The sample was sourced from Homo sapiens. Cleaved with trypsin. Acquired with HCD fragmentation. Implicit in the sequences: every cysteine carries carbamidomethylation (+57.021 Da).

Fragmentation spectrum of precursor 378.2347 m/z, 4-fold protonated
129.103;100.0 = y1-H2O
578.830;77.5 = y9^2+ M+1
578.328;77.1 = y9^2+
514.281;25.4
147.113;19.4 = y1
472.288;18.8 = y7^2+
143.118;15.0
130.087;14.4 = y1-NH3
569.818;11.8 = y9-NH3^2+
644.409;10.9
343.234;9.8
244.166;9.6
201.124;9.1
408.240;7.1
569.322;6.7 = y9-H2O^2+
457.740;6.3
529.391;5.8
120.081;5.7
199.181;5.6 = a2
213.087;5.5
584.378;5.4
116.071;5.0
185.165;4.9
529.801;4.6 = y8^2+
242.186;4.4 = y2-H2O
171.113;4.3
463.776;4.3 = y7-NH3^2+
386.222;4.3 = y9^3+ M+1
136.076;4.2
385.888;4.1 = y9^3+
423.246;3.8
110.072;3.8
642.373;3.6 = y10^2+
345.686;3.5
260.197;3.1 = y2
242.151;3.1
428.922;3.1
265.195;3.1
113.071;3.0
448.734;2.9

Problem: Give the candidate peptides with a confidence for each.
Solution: LLKPDIERERLK - 99%

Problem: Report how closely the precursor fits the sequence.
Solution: The computed m/z is 378.2332; the error is therefore +3.9 ppm.

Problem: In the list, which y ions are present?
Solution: y1, y2, y7, y8, y9 and y10.